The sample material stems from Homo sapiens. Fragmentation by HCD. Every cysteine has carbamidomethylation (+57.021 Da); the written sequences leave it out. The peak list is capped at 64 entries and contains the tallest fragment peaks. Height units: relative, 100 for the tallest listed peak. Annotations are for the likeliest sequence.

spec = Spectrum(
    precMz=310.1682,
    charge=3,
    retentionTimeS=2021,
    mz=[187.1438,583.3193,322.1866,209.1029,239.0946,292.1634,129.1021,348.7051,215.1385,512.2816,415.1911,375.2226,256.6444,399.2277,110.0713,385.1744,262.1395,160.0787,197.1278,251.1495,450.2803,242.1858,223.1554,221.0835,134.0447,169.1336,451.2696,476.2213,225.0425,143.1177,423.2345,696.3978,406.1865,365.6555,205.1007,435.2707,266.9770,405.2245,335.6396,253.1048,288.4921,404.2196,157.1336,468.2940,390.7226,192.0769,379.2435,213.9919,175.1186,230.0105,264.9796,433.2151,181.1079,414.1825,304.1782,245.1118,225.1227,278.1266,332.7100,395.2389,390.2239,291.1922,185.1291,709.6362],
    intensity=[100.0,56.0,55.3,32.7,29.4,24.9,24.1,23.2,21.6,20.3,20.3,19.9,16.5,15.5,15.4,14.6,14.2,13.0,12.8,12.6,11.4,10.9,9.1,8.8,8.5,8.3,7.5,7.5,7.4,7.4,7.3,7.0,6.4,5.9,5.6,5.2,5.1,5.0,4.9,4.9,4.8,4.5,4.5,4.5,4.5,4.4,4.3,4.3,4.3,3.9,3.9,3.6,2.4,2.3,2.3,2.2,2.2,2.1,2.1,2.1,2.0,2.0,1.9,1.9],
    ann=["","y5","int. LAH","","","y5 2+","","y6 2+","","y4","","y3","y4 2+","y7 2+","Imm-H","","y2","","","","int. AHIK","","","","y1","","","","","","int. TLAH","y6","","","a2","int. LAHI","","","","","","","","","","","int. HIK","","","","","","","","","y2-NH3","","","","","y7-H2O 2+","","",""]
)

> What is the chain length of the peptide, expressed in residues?
8 residues.

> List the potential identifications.
- MTLAHIKD - confident, 99%

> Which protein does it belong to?
MHC class I polypeptide-related sequence A (MICA, Q29983), residues 98 to 105.